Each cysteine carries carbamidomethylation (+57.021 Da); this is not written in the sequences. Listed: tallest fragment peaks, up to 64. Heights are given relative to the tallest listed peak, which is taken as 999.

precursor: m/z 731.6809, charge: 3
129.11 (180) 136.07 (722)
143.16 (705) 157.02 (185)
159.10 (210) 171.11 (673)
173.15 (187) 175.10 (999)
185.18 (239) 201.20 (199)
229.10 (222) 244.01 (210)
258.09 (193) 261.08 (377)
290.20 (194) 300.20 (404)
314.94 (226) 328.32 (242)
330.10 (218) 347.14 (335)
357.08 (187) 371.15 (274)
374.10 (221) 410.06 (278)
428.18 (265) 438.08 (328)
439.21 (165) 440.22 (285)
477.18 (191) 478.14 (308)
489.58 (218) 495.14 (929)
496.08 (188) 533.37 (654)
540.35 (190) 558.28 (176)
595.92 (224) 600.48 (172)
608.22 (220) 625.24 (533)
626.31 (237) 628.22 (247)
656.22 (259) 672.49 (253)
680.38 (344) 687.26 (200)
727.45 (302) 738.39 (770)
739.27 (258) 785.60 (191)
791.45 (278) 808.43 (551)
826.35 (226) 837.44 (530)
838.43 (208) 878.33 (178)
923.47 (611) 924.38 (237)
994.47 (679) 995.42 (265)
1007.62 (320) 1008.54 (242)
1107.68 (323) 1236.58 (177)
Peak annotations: 175.10 = y1 | 290.20 = y2 | 347.14 = y3 | 533.37 = y4 | 680.38 = y5 | 808.43 = y6 | 923.47 = y7 | 994.47 = y8 | 1107.68 = y9 | 1236.58 = y10 | 171.11 = b2 | 300.20 = b3 | 371.15 = b4 | 428.18 = b5 | 628.22 = b7 | 727.45 = b8 | 826.35 = b9 | 600.48 = b12²⁺ | 791.45 = y6-NH3 | 143.16 = a2 | 159.10 = immonium W | 924.38 = y7 isotope | 995.42 = y8 isotope
Best match: AVEAGAEVVMELADQFWGDR
P(correct): 99%
Calculated mass: 2192.0208 Da
Mass error: +0.0 ppm
Intensity explained: 44%
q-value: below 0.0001
Neutral mass: 2192.021 Da
Stretches of unproven order: A1-V2, A6-E7

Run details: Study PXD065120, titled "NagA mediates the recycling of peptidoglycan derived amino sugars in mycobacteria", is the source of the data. Sample from Mycolicibacterium smegmatis. Conditions of this sample: material: whole cells; medium: Middlebrook 7H9; time: mid-exponential phase (OD600 0.8); genotype: wild type. Digested with trypsin. Instrument of acquisition: Orbitrap Fusion. Expect fragment mass errors of up to 0.5 m/z.